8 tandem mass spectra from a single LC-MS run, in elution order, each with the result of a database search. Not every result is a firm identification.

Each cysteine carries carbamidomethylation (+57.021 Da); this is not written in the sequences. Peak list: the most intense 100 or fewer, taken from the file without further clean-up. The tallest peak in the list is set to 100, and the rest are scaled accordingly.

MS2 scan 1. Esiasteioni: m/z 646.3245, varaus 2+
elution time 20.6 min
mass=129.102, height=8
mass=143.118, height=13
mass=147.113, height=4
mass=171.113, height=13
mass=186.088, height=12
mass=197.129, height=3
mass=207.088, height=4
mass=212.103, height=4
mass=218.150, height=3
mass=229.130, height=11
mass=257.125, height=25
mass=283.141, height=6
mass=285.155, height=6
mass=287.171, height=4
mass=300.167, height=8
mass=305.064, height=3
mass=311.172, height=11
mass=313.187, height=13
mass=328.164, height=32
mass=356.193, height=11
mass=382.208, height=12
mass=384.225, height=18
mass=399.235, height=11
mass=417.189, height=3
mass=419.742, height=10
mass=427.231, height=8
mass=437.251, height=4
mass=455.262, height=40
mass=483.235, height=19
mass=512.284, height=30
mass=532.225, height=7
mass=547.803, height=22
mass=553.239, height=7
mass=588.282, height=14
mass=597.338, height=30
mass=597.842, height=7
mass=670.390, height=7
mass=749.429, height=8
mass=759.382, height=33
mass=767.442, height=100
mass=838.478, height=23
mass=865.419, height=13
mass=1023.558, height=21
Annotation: {"129.102": "y1-H2O", "143.118": "a2", "147.113": "y1", "171.113": "b2", "186.088": "int. AGG", "218.150": "y2", "257.125": "int. AGGA", "285.155": "b4", "287.171": "y3-H3PO4", "313.187": "int. PSK", "356.193": "b5", "384.225": "y8-H3PO4++", "399.235": "a6", "419.742": "y9-H3PO4++", "427.231": "b6", "455.262": "y5-H3PO4", "512.284": "y12-H3PO4++", "547.803": "y13-H3PO4++", "553.239": "y5", "588.282": "y13-NH3++", "597.338": "precursor-H3PO4++", "597.842": "precursor-H3PO4++ isotope", "670.390": "y7-H3PO4", "767.442": "y8-H3PO4", "838.478": "y9-H3PO4", "865.419": "y8", "1023.558": "y12-H3PO4"}
Peptide call: VAGGAAPSKPAS[+79.9663]AK (confidence 0.99)
Calculated monoisotopic mass: 1290.6333 Da; Bonds covered: 7 of 13

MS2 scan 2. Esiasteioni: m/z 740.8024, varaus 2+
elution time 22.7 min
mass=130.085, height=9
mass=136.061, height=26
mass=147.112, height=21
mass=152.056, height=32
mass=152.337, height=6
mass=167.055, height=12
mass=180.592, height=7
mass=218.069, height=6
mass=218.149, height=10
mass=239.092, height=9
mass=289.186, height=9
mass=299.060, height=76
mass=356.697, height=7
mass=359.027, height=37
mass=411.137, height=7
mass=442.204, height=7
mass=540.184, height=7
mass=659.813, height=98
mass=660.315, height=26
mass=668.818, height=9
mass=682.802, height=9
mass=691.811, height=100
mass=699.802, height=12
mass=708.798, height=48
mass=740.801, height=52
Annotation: {"130.085": "y1-NH3", "147.112": "y1", "218.149": "y2", "289.186": "y3", "411.137": "b3", "442.204": "b4-H3PO4", "540.184": "b4", "691.811": "precursor-H3PO4++", "708.798": "precursor-CH4SO++", "740.801": "precursor++"}
Peptide call: S[+79.9663]RSESETSTM[+15.9949]AAK (confidence 0.40); alternatively SRS[+79.9663]ESETSTM[+15.9949]AAK (confidence 0.30); alternatively SRSES[+79.9663]ETSTM[+15.9949]AAK (confidence 0.05); alternatively SRSESETS[+79.9663]TM[+15.9949]AAK (confidence 0.05)

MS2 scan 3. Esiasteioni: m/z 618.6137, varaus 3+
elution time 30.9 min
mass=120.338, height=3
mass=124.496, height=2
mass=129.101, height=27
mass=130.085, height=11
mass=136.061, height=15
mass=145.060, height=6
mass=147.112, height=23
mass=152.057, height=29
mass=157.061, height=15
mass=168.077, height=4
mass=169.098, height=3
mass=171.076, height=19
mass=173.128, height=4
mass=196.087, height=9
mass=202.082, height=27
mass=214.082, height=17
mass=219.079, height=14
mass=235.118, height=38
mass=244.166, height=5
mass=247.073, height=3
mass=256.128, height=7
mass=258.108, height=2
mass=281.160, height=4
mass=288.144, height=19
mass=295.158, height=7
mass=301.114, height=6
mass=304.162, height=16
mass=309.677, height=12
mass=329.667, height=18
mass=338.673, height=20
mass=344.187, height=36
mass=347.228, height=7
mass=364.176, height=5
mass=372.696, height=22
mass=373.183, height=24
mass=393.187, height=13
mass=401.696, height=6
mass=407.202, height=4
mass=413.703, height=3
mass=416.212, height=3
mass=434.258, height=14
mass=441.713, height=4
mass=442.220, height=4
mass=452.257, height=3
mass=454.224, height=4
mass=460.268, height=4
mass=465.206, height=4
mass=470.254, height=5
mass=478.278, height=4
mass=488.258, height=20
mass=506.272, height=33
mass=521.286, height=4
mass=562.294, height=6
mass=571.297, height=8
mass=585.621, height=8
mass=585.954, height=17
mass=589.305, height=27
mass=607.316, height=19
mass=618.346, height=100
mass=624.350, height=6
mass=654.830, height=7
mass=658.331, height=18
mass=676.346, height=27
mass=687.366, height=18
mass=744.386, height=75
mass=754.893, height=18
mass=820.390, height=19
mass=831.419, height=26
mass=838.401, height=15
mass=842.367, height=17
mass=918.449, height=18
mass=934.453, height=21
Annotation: {"129.101": "y1-H2O", "130.085": "y1-NH3", "145.060": "int. SG", "147.112": "y1", "169.098": "int. PA", "235.118": "b2", "256.128": "int. PAS", "288.144": "b3-H2O", "295.158": "b6-H2O++", "304.162": "b6++", "309.677": "y6++", "338.673": "b7-H2O++", "344.187": "y7-H3PO4++", "347.228": "y3", "372.696": "y8-H3PO4++", "393.187": "b4", "416.212": "y9-H3PO4++", "434.258": "y4", "454.224": "b10-H2O++", "465.206": "y9++", "478.278": "a5", "488.258": "b5-H2O", "506.272": "b5", "521.286": "y5", "585.954": "precursor-H3PO4+++", "589.305": "b6-H2O", "607.316": "b6", "676.346": "b7-H2O", "687.366": "y7-H3PO4", "744.386": "y8-H3PO4", "820.390": "b9-H2O", "831.419": "y9-H3PO4", "838.401": "b9", "842.367": "y8", "918.449": "y10-H3PO4"}
Peptide call: HPASLTSSGSSGS[+79.9663]PSSSIK (confidence 0.99)
Calculated monoisotopic mass: 1852.8204 Da; Bonds covered: 12 of 18

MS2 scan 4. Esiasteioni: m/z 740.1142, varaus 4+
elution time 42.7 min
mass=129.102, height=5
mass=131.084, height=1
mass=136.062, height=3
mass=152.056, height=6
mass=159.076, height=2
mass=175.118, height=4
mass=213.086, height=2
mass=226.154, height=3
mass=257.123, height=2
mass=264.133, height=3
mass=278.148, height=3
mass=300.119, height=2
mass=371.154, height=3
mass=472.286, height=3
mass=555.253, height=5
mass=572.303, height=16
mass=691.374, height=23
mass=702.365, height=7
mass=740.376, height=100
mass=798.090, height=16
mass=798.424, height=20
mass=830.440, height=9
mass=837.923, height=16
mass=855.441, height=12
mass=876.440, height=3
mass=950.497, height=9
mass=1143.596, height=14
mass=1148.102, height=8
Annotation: {"159.076": "b2", "175.118": "y1", "226.154": "int. PK", "371.154": "b4-H3PO4", "572.303": "y10++", "798.090": "y22+++", "798.424": "y22+++ isotope", "830.440": "y23+++", "837.923": "y15++", "876.440": "y7", "950.497": "y17++", "1143.596": "y10", "1148.102": "y21++"}
Peptide call: ASET[+79.9663]PPPVAQPKPEAPHPGLETTLQER (confidence 0.80); alternatively AS[+79.9663]ETPPPVAQPKPEAPHPGLETTLQER (confidence 0.10)

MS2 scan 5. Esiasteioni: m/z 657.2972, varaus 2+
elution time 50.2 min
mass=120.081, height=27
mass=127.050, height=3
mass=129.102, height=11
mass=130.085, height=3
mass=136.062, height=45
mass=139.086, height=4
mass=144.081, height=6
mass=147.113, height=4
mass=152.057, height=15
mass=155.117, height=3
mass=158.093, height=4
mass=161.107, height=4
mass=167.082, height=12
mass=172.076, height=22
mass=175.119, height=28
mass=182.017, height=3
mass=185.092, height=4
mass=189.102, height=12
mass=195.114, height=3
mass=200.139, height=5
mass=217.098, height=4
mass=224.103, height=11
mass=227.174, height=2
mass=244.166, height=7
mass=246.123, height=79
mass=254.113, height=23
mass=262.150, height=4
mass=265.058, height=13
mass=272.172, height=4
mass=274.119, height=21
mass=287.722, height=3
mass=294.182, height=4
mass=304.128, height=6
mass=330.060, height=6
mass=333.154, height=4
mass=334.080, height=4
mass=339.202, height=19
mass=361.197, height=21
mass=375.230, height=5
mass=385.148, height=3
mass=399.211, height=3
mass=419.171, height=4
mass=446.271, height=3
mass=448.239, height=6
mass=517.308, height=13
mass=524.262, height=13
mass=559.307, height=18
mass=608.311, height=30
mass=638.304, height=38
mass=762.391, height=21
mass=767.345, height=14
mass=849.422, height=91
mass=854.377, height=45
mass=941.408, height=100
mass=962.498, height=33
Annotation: {"158.093": "y1-NH3", "167.082": "b2-H3PO4", "175.119": "y1", "254.113": "b3-H3PO4", "262.150": "y2", "265.058": "b2", "274.119": "int. MAA", "334.080": "b3-H2O", "375.230": "y3", "446.271": "y4", "517.308": "y5", "608.311": "precursor-H3PO4++", "762.391": "y7", "849.422": "y8", "962.498": "y9"}
Peptide call: S[+79.9663]PSISNMAALSR (confidence 0.95)
Calculated monoisotopic mass: 1312.5847 Da; Bonds covered: 9 of 11

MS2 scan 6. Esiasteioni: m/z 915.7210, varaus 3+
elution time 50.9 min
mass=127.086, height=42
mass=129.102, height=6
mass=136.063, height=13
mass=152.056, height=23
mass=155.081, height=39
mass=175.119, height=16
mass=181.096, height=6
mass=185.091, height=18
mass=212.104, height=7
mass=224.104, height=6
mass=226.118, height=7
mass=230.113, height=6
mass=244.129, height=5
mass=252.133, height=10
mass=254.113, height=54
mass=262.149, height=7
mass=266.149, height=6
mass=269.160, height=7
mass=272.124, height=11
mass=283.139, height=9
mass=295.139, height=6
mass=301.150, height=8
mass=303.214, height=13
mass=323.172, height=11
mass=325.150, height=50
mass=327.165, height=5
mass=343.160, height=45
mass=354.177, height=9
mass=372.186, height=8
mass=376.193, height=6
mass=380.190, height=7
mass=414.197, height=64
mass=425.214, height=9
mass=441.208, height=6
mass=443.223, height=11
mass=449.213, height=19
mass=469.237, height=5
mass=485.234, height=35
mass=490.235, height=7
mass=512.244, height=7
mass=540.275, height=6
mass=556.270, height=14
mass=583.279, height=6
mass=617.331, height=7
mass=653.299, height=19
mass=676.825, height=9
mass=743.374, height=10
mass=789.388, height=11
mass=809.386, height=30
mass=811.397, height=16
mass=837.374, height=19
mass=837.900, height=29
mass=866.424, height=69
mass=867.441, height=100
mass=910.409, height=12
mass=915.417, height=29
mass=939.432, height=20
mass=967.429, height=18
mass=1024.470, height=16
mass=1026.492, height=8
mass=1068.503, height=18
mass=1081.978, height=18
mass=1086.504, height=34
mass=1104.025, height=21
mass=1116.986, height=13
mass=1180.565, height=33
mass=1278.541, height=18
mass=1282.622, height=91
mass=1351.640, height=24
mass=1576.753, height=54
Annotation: {"175.119": "y1", "185.091": "b2", "212.104": "int. GPG", "230.113": "int. ASA", "244.129": "a3", "252.133": "int. PGP", "254.113": "b3-H2O", "272.124": "b3", "301.150": "int. ASAA", "303.214": "y2", "325.150": "b4-H2O", "343.160": "b4", "372.186": "int. GGEK", "414.197": "b5", "485.234": "b6", "556.270": "b7", "617.331": "y6", "743.374": "y8-H3PO4", "967.429": "y22-H3PO4++", "1026.492": "y11-H3PO4", "1081.978": "y25-H3PO4++", "1180.565": "y13-H3PO4", "1278.541": "y13"}
Peptide call: [+42.0106]-AASAAAASAAAASAASGS[+79.9663]PGPGEGS[+79.9663]AGGEKR (confidence 0.70); alternatively [+42.0106]-AASAAAASAAAASAAS[+79.9663]GSPGPGEGS[+79.9663]AGGEKR (confidence 0.10); alternatively [+42.0106]-AASAAAASAAAAS[+79.9663]AASGSPGPGEGS[+79.9663]AGGEKR (confidence 0.05)

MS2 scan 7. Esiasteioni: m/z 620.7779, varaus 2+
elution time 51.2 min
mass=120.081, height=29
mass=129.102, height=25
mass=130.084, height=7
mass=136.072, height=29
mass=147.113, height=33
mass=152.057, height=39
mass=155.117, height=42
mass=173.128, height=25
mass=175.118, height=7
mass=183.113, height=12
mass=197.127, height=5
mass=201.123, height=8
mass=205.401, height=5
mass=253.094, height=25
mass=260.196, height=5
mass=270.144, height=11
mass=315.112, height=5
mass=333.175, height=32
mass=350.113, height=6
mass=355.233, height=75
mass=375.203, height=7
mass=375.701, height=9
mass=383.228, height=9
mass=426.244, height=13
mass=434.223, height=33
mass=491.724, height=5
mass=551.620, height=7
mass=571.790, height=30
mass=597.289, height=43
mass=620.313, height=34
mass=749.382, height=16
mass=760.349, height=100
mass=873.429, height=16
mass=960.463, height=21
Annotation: {"129.102": "y1-H2O", "130.084": "y1-NH3", "147.113": "y1", "173.128": "int. IS-CO", "183.113": "b2-H3PO4", "201.123": "int. IS", "253.094": "a2", "270.144": "b3-H3PO4", "333.175": "y3", "350.113": "b3-H2O", "383.228": "b4-H3PO4", "434.223": "y4", "571.790": "precursor-H3PO4++", "597.289": "y5", "760.349": "y6", "873.429": "y7", "960.463": "y8"}
Peptide call: S[+79.9663]ISLYYTGEK (confidence 0.98)
Calculated monoisotopic mass: 1239.5424 Da; Bonds covered: 7 of 9

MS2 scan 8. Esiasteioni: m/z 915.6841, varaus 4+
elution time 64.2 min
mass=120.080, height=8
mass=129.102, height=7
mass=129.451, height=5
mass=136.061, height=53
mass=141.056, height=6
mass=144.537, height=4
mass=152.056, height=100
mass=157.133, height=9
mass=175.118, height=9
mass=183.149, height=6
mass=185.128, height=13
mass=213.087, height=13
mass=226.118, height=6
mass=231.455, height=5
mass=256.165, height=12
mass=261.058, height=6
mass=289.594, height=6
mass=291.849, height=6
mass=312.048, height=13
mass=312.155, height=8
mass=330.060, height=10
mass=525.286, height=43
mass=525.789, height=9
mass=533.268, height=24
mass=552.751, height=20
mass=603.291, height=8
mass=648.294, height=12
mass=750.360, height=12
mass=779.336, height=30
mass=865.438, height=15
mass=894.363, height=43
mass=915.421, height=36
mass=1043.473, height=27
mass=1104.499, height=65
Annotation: {"120.080": "imm(F)", "157.133": "a2", "175.118": "y1", "185.128": "b2", "213.087": "int. PD", "226.118": "int. PQ", "256.165": "b3", "312.155": "int. VPD", "525.286": "b10-H3PO4++", "525.789": "b10-H3PO4++ isotope", "533.268": "y4", "552.751": "y9++", "648.294": "y5", "779.336": "y6", "894.363": "y7", "1043.473": "y19-NH3++", "1104.499": "y9"}
Peptide call: LAALKDEPQT[+79.9663]VPDVPSFGESPPLSPIDMDTQER (confidence 0.40); alternatively LAALKDEPQTVPDVPSFGES[+79.9663]PPLSPIDMDTQER (confidence 0.25); alternatively LAALKDEPQTVPDVPSFGESPPLS[+79.9663]PIDMDTQER (confidence 0.20); alternatively LAALKDEPQTVPDVPS[+79.9663]FGESPPLSPIDMDTQER (confidence 0.05)

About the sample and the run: Biological source: Homo sapiens. Sample conditions: material: cancer cell line. Digestion: trypsin. MS used: Q Exactive Plus.